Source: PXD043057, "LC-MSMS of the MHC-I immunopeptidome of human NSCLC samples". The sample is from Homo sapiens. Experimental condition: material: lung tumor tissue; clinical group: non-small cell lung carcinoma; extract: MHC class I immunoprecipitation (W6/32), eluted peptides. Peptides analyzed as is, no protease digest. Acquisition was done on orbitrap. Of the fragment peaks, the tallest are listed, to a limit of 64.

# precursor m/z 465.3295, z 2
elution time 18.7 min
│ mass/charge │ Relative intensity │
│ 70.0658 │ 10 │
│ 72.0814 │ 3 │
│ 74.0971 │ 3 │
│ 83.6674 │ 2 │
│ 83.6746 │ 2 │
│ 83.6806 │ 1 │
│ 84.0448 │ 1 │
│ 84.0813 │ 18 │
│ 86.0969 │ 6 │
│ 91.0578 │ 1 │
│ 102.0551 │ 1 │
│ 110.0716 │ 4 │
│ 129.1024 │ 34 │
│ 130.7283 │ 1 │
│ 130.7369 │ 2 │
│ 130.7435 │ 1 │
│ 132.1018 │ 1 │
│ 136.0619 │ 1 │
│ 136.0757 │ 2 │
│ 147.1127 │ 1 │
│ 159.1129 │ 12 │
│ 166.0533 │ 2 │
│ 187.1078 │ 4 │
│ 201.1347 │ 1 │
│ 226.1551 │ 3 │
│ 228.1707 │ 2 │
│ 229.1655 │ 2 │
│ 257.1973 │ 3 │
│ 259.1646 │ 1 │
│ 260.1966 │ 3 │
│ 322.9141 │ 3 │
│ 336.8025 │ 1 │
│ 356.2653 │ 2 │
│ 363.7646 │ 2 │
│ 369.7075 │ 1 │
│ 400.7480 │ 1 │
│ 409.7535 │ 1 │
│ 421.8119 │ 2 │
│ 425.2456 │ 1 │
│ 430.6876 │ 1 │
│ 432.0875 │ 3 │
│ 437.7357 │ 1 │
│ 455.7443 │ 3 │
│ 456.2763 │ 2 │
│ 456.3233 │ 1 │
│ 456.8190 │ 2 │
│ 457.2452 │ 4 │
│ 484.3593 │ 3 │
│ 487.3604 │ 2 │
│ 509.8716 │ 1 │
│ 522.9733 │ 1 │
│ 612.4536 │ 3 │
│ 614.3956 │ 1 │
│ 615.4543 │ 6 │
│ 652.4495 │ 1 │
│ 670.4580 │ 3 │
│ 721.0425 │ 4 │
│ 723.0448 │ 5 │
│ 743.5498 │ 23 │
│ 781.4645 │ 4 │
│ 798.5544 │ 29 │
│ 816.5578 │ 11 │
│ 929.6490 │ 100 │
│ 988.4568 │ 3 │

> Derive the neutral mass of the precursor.
928.644 Da; that is (m/z − 1.00728) times 2.

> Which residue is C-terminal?
L/I (leucine or isoleucine).

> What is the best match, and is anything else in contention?
SVKKKVKL
Posterior probability: 99%

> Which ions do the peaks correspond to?
132.1018 = y1 | 260.1966 = y2 | 487.3604 = y4 | 615.4543 = y5 | 743.5498 = y6 | 421.8119 = y7 2+ | 187.1078 = b2 | 670.4580 = b6 | 798.5544 = b7 | 363.7646 = y6-NH3 2+ | 652.4495 = b6-H2O | 159.1129 = a2 | 456.3233 = p-H2O 2+ | 456.8190 = p-NH3 2+ | 929.6490 = p | 356.2653 = internal-VKK | 484.3593 = internal-VKKK | 72.0814 = immonium V | 84.0813 = immonium K-NH3 | 86.0969 = immonium L/I

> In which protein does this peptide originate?
F-actin-uncapping protein LRRC16A (CARMIL1, Q5VZK9), residues 27 to 34.

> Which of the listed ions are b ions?
b2, b6 and b7.